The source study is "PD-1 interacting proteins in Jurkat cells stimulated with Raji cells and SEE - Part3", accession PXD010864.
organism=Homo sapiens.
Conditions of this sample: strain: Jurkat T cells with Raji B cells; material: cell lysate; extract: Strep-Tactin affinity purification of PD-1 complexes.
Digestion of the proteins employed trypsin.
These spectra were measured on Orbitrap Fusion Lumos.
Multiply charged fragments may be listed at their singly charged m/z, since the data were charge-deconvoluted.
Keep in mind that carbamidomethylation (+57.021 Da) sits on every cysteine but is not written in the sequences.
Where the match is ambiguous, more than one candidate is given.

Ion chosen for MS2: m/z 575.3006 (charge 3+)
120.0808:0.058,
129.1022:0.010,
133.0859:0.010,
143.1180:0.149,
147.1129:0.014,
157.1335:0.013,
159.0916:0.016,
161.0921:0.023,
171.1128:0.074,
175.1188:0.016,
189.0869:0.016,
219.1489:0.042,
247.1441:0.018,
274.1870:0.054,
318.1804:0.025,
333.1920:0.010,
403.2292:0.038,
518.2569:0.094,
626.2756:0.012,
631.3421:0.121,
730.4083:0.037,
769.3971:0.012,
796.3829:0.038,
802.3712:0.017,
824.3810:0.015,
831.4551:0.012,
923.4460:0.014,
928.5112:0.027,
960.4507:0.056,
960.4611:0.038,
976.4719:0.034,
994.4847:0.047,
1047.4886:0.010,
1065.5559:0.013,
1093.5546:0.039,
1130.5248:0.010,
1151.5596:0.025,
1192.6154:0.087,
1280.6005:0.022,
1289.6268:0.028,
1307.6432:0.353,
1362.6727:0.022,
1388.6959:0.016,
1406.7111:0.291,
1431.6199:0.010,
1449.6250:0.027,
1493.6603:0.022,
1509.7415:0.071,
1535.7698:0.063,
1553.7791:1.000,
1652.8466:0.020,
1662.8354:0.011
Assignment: AVFVDLEPTVIDEVR and a sodium ion in place of a proton (+21.982 Da), position not fixed by the fragments (prob. 0.90)
Observed mass: 1722.880 Da
Marked peaks:
- 120.08: immonium F
- 143.12: a2
- 171.11: b2
- 175.12: y1
- 219.15: internal-VF-CO
- 247.14: internal-VF
- 274.19: y2
- 318.18: b3
- 403.23: y3
- 518.26: y4
- 631.34: y5
- 730.41: y6
- 796.38: b7
- 831.46: y7
- 928.51: y8
- 976.47: b9-H2O
- 994.48: b9
- 1065.56: a10
- 1093.55: b10
- 1192.62: y10
- 1289.63: y11-H2O
- 1307.64: y11
- 1388.70: y12-H2O
- 1406.71: y12
- 1535.77: y13-H2O
- 1553.78: y13
- 1652.85: y14